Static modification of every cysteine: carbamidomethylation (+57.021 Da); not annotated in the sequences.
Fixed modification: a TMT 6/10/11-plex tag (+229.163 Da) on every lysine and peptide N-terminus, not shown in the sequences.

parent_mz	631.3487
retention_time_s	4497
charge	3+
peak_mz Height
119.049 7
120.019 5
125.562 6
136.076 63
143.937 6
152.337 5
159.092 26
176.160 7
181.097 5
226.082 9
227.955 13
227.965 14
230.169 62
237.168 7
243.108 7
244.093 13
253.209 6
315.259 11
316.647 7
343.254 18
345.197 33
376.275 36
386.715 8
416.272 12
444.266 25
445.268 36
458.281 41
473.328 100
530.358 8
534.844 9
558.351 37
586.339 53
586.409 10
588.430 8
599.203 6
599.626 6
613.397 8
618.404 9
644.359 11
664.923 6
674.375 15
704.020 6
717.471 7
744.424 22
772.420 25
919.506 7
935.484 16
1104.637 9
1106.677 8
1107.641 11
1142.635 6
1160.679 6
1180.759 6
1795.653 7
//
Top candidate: LDQWYQNELPK (very strong, 99%)
Modified residues: only the fixed ones; Formula: C82[13C]8H136N18[15N]2O24; Theoretical neutral mass: 1891.0245 Da; Error: -0.1 ppm; Backbone bonds with an ion: 8 of 10
Ion assignments:
376.275 → y1
473.328 → y2
237.168 → y2 2+
586.409 → y3
343.254 → b1
458.281 → b2
586.339 → b3
772.420 → b4
935.484 → b5
315.259 → a1
744.424 → a4
243.108 → int(QN)
244.093 → int(DQ)
136.076 → immonium Y
159.092 → immonium W
230.169 → intact tag

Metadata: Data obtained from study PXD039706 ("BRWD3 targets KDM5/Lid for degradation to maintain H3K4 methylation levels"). The sample was taken from Drosophila melanogaster. The study asks how the Cul4-DDB1 substrate receptor BRWD3 controls H3K4 methylation in Drosophila. Anti-HA immunoprecipitates from embryos expressing BRWD3-HA and from Oregon-R control embryos (three biological replicates each) were TMT-labelled, pooled and analysed together to find BRWD3 interactors. The sample: material: embryos; time: 18-24 h after egg laying; extract: anti-HA immunoprecipitation; mixed conditions: BRWD3-HA IP and Oregon-R control IP, 3 replicates each. Proteolysis: trypsin. Spectra from Orbitrap Fusion, fragmentation method HCD.